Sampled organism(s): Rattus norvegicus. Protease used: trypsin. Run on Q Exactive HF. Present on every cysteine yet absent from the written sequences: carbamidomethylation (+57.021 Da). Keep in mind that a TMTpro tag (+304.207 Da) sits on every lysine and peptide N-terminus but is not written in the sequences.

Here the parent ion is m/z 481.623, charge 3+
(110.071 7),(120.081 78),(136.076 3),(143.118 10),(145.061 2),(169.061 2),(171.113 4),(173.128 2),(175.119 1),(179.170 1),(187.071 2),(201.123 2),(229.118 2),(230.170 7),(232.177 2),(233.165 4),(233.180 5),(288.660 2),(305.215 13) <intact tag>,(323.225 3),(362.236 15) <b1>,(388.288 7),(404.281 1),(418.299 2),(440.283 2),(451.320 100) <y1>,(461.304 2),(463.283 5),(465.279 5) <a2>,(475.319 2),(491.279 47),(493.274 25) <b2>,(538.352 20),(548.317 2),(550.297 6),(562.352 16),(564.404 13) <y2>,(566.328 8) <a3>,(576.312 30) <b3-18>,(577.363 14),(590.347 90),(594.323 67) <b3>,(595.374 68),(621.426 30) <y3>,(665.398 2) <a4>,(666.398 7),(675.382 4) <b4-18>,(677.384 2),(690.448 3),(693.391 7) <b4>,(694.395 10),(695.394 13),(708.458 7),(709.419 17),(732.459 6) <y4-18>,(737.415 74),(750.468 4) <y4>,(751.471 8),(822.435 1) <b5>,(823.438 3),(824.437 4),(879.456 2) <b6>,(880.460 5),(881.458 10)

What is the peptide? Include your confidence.
GMTVEGLK (0.99)